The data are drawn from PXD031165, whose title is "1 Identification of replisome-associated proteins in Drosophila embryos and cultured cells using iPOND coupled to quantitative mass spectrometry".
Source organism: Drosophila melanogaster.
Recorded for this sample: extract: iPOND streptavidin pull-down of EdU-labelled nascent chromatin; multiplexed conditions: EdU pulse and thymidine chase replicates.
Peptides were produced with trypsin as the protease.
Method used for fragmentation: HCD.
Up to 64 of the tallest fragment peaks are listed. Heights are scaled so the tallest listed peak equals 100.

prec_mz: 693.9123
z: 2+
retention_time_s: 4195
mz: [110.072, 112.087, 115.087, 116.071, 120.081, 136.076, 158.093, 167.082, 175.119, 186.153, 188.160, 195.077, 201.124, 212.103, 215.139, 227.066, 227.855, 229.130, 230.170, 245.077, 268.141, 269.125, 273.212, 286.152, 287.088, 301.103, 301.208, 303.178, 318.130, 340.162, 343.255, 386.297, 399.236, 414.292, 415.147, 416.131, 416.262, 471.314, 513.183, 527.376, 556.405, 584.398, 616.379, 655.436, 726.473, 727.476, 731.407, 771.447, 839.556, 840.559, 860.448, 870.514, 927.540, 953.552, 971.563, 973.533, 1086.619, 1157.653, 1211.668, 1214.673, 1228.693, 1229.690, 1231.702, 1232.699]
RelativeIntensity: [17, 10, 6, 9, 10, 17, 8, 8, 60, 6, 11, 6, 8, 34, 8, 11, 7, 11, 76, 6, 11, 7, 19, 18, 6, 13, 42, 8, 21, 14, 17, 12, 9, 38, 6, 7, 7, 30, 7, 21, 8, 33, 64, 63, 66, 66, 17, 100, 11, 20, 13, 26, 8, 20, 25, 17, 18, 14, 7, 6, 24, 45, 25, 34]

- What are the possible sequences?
  (tmt)-ALLEDVTIQR
Conf.: 99%

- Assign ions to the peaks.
  112.087 imm(R-NH3), 158.093 y1-NH3, 175.119 y1, 230.170 tag ion, 273.212 a1, 286.152 y2-NH3, 301.208 b1, 303.178 y2, 386.297 a2, 399.236 y3-NH3, 414.292 b2, 416.262 y3, 527.376 b3, 616.379 y5, 731.407 y6, 771.447 b5, 860.448 y7, 870.514 b6, 953.552 b7-H2O, 971.563 b7, 973.533 y8, 1086.619 y9

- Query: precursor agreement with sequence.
  m/z (calc) = 693.9113; error = +1.4 ppm.